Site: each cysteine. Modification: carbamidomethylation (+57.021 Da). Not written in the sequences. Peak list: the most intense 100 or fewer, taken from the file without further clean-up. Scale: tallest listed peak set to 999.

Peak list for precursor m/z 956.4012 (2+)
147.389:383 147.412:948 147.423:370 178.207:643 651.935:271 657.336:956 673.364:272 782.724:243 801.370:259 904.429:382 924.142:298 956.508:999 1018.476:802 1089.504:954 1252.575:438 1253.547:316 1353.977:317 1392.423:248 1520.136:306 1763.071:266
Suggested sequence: NDGPM(ox)EYANACENAIAR (strong)
PTMs: oxidation on M5 | Molecular formula: C76H118N24O30S2 | Precursor mass error: -0.5 ppm | Share of listed intensity explained: 29% | Backbone bonds with an ion: 5 of 16 | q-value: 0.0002 | From protein: Piwi-like protein Siwi (LOC113497222, A0A7E5VWI4) | Location: 577-593 | Measured neutral mass: 1910.788 Da
What each peak is:
y6	673.364
y8	904.429
y9	1018.476
y10	1089.504
y11	1252.575

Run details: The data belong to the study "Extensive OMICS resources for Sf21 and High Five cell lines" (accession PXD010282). Organisms in this study: Spodoptera frugiperda and Trichoplusia ni. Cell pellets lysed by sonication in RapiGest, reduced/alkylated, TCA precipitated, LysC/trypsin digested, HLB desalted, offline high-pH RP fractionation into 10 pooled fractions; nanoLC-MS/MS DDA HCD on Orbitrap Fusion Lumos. Digestion was done with trypsin. Processing: isotope clusters collapsed and converted to charge 1; other peaks left as measured.